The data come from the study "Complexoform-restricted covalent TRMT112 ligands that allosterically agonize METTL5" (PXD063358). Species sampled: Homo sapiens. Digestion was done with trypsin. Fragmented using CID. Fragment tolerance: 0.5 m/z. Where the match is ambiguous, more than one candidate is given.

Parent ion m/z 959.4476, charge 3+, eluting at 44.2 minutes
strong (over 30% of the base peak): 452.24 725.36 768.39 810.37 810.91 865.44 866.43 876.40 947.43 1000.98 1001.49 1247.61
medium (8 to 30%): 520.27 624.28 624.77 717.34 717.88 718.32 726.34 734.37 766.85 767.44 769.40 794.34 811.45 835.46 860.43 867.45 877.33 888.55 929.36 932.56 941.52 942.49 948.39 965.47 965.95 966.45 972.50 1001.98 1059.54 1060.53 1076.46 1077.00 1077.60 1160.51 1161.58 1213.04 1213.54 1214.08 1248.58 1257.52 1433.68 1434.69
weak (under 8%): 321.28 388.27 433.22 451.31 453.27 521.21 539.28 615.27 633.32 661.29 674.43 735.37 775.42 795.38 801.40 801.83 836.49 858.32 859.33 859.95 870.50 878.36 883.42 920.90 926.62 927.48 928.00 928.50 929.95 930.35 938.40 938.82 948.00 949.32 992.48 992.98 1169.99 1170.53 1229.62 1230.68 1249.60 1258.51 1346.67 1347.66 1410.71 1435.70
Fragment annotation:
m/z 433.22: y5
m/z 520.27: y6
m/z 633.32: y7
m/z 734.37: y8
m/z 835.46: y9
m/z 972.50: y10
m/z 1059.54: y11
m/z 1160.51: y12
m/z 1247.61: y13
m/z 624.28: y13++
m/z 1346.67: y14
m/z 1433.68: y15
m/z 766.85: y16++
m/z 810.37: y17++
m/z 860.43: y18++
m/z 965.95: y20++
m/z 1001.49: y21++
m/z 1077.00: y22++
m/z 1213.04: y25++
m/z 452.24: b1
m/z 539.28: b2
m/z 725.36: b4
m/z 876.40: b5
m/z 947.43: b6
m/z 1257.52: b9
m/z 858.32: b5-H2O
m/z 929.36: b6-H2O
m/z 717.34: y15++ or y8-NH3
m/z 453.27: b1 M+1
m/z 726.34: b4 M+1
m/z 735.37: y8 M+1
m/z 836.49: y9 M+1
m/z 877.33: b5 M+1
m/z 1060.53: y11 M+1
m/z 1161.58: y12 M+1
m/z 1248.58: y13 M+1
m/z 1258.51: b9 M+1
m/z 1347.66: y14 M+1
m/z 1434.69: y15 M+1
Assignment: [+304.2071]-M[+15.9949]SGEC[+47.9847]APNVSVSVSTSHTTISGGGSR
Conf.: high, 90%
PTMs: a TMTpro tag on the N-terminus, oxidation on M1 and trioxidation on C5
Theoretical neutral mass: 2875.3249 Da
Explained intensity: 49%
Cleavages seen: 19 of 25
Species: Homo sapiens